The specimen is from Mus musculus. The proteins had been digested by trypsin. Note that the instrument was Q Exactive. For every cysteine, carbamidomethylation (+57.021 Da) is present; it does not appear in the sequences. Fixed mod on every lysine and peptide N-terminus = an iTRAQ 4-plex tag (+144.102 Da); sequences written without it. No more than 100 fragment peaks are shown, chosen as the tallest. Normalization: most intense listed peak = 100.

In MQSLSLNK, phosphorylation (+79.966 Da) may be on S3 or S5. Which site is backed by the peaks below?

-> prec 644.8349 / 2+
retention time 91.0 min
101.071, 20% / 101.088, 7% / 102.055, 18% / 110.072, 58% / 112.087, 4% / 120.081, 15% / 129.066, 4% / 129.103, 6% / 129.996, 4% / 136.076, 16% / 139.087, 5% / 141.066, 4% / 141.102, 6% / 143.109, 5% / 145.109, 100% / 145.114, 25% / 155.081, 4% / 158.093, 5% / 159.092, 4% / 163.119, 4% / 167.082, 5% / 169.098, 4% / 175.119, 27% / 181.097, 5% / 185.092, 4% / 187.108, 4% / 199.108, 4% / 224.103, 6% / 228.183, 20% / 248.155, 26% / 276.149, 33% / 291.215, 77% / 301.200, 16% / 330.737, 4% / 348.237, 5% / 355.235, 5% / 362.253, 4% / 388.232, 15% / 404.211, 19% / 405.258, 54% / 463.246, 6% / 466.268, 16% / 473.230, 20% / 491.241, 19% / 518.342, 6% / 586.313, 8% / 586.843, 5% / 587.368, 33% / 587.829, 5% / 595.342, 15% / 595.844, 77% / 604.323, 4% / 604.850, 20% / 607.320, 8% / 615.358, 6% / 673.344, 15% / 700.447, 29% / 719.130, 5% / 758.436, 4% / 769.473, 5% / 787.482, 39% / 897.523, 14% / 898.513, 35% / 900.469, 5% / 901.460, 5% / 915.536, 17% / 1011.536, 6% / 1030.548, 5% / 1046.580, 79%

The modification resides on S5; written in full, MQSLS(ph)LNK. The fragment evidence, b3 at 491.241 and b4 at 604.323, agrees with S5 but not with S3.

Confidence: confident, 99%
Matched peaks: 101.071 [imm(Q)], 145.109 [cleaved tag], 248.155 [a1], 276.149 [b1], 291.215 [y1], 388.232 [y2-NH3], 404.211 [b2], 405.258 [y2], 463.246 [a3], 473.230 [b3-H2O], 491.241 [b3], 518.342 [y3], 586.313 [b4-H2O], 587.368 [y4-H3PO4], 595.844 [prec-H3PO4++], 604.323 [b4], 673.344 [b5-H3PO4], 700.447 [y5-H3PO4], 787.482 [y6-H3PO4], 900.469 [b7-H3PO4], 915.536 [y7-H3PO4]